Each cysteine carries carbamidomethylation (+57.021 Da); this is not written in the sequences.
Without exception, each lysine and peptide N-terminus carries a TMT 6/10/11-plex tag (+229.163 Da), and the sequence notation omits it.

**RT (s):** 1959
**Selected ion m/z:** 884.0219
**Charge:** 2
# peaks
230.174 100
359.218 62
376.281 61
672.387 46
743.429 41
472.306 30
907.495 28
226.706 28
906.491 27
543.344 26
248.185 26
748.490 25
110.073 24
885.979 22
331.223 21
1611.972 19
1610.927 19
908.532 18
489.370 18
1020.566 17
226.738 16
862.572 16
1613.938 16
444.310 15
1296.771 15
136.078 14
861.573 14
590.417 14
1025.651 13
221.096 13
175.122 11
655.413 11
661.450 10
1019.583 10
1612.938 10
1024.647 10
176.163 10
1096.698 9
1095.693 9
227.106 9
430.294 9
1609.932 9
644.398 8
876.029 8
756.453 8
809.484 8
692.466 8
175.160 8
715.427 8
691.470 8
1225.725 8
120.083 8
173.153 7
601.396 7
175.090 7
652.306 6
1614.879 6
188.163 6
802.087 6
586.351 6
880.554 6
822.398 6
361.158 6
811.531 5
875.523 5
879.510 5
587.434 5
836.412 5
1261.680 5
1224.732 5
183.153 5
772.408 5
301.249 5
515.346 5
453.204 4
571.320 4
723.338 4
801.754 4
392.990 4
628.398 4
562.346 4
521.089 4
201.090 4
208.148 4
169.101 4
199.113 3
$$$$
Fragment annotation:
immonium Y	136.078
cleaved tag	230.174
a1	331.223
b1	359.218
y1	376.281
a2	444.310
b2	472.306
y2	489.370
a3	515.346
b3	543.344
y3	590.417
a4	644.398
b4	672.387
y4	691.470
a5	715.427
b5	743.429
y5	748.490
y6	861.573
parent-NH3 2+	875.523
parent-NH3 2+ 13C	876.029
b6	906.491
b6 13C	907.495
b7	1019.583
y7	1024.647
y8	1095.693
y8 13C	1096.698
y9	1224.732
Match: EIAEAYLGTTIK [90%]
Molecular formula: C75[13C]8H137N15[15N]2O24
Calculated monoisotopic mass: 1766.0231 Da
Precursor mass error: +3.5 ppm
Share of listed intensity explained: 54%
Bond coverage: 11 of 11
Protein match: Heat shock 70 kDa protein 3 (HSP70-3, O65719)
Protein positions: 133-144
Organism: Arabidopsis thaliana
Residues the ladder does not order: none

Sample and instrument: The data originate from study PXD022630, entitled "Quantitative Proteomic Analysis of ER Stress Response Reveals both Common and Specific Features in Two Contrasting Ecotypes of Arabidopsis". Organism(s): Arabidopsis thaliana. Sample conditions: material: whole seedlings. The digest was prepared with trypsin. Acquired on Q Exactive with HCD.